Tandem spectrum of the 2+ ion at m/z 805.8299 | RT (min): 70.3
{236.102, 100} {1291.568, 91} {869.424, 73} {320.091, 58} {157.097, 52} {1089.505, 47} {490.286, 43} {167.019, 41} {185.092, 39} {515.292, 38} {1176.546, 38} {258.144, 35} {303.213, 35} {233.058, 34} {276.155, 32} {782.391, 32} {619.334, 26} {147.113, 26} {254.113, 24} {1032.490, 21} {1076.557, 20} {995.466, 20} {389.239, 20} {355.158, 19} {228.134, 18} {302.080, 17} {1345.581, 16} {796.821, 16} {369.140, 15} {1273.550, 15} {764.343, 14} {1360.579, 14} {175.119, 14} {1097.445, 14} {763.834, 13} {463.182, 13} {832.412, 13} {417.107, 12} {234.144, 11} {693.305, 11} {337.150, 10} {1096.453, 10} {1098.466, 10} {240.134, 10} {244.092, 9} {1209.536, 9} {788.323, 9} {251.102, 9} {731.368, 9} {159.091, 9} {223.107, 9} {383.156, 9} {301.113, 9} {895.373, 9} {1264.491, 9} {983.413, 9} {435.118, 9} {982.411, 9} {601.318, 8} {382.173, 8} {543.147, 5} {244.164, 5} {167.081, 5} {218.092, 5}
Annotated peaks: 147.113: y1+, 157.097: a2+, 167.081: b2-H2O+, 185.092: b2+, 223.107: int. YS-CO, 233.058: int. PC(+31.99), 251.102: int. YS, 258.144: y2-H2O+, 276.155: y2+, 302.080: b3-H2O+, 320.091: b3+, 389.239: y3+, 417.107: b4-H2O+, 435.118: b4+, 490.286: y4+, 601.318: y5-H2O+, 619.334: y5+, 782.391: y6+, 796.821: parent-H2O++, 869.424: y7+, 1032.490: y8+, 1089.505: y9+, 1176.546: y10+, 1273.550: y11-H2O+, 1291.568: y11+
Top hit: SPC(+31.99)DSGYSYETIEK 90%
Mods: dioxidation on C3
Precursor error: -0.1 ppm
Source protein: Microtubule-associated protein 1B (Map1b, P15205)
Residues: 1908-1921

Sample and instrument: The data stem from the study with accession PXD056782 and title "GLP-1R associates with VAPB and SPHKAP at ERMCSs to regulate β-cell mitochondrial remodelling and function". Sample from Rattus norvegicus. Sample conditions: material: beta cell line (insulinoma cells); extract: anti-FLAG co-immunoprecipitate, on-bead tryptic digest. The enzyme used for digestion was trypsin. Fragmentation: HCD; instrument: Q Exactive.